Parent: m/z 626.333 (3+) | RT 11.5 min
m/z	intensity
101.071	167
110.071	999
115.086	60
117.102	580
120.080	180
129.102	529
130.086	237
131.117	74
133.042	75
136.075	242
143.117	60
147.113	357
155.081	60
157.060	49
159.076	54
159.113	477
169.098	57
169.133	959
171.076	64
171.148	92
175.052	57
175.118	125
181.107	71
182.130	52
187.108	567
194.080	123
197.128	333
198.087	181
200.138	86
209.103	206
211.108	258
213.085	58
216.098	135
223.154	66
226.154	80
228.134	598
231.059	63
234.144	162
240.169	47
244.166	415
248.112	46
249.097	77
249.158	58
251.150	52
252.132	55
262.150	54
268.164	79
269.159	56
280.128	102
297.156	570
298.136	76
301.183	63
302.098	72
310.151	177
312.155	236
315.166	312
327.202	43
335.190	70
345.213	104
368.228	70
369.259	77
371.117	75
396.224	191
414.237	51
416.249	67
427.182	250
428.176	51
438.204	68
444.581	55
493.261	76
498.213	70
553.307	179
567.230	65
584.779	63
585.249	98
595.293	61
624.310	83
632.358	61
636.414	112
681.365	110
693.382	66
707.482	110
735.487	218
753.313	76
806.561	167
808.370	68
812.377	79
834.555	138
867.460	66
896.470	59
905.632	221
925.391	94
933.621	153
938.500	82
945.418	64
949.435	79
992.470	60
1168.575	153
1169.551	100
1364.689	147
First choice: VQSVVPVDDASVQHATPK
Assignment confidence: 0.99
Modified residues: none; Theoretical neutral mass: 1875.9690 Da; Intensity explained: 44%; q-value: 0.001; Neutral mass: 1875.977 Da; Order not fixed by the main ion series: V1-Q2, P6-V7, S11-V12
Annotation:
Q immonium	101.071
H immonium	110.071
y_1-18	129.102
y_1-17	130.086
y_1	147.113
a_2	200.138
b_2-17	211.108
y_2-18	226.154
b_2	228.134
y_2	244.166
b_3-18	297.156
b_3-17	298.136
internal DDA	302.098
internal HAT	310.151
internal PVD	312.155
b_3	315.166
y_3-18	327.202
y_3	345.213
b_4-18	396.224
b_4	414.237
y_4	416.249
internal PVDD	427.182
y_5	553.307
y_11(2+)	584.779
internal PVDDAS	585.249
y_6	681.365
y_8	867.460
y_9	938.500
y_11	1168.575
y_13	1364.689

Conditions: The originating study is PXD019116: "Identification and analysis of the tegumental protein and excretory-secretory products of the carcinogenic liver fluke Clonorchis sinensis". The study's record names Rattus norvegicus and Clonorchis sinensis. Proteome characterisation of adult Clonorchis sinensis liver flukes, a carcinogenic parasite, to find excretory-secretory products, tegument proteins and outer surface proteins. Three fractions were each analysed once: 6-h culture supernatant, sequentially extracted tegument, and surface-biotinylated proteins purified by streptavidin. Recorded for this sample: time: adult stage. The digestion used trypsin. Tandem mass spectra were obtained on LTQ Orbitrap Elite.